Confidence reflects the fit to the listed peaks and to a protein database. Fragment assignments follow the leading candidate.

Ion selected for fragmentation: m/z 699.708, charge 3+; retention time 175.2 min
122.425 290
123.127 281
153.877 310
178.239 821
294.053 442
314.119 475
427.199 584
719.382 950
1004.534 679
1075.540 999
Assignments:
719.382  y7
1075.540  y11
314.119  b3 +[Gln->pyro-Glu]-QAM
427.199  b4 +L
Best hit: [Gln->pyro-Glu]-QAMLVGVNLLADAVSVTMGPK
Chance of being right: 0.60
Other candidates: none found
Neutral mass: 2096.102 Da

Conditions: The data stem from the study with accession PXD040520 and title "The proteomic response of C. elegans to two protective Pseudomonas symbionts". Sample source (organism): Caenorhabditis elegans. Sample conditions: material: whole body; genotype: wild type; treatment: Pseudomonas lurida MYb11; time: 12 h post L4 (young adult); medium: peptone-free medium plates. The peptides result from digestion with trypsin. These are HCD spectra acquired on Orbitrap Fusion Lumos.